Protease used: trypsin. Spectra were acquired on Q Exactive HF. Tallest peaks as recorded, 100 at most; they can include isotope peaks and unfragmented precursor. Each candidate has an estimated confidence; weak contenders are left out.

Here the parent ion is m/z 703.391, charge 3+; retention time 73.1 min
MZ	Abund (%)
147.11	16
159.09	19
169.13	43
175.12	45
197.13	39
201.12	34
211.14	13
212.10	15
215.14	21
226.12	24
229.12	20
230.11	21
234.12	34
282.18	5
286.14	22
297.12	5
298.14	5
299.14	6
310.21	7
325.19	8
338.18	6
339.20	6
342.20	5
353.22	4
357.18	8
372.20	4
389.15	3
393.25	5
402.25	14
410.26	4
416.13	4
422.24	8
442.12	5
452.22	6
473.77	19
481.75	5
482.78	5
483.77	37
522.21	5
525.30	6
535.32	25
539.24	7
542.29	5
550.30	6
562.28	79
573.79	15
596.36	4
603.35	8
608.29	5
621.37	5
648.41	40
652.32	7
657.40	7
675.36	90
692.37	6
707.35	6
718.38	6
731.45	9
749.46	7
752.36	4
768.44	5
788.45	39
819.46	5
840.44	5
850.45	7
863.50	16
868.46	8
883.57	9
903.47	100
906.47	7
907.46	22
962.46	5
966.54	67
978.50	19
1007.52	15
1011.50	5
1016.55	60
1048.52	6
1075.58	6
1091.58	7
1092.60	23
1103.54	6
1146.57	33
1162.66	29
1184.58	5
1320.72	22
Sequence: LPQPVLTNTQLDILC(+57.02)NIR
Probability correct: 98%
PTMs: carbamidomethylation on C15
Elemental formula: C92H158N26O28S
Calculated monoisotopic mass: 2107.1460 Da
Bonds covered: 13 of 17
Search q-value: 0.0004
Ions assigned:
903.47  y7
675.36  y5
562.28  y4
1016.55  y8
175.12  y1
169.13  int PV-CO
648.41  b6
788.45  y6
197.13  int PV
201.12  int LD-CO
535.32  b5
226.12  int PQ
1092.60  b10
1320.72  b12
215.14  int LT
230.11  int TQ
229.12  int LD
863.50  b8
212.10  int TQ-H2O
402.25  y3
211.14  b2
731.45  b7-H2O
422.24  int PQPV
325.19  int QPV
357.18  int QLD
310.21  int PVL
749.46  b7
1075.58  b10-NH3
339.20  b3
338.18  y5(2+)
525.30  int PVLTN
342.20  int LDI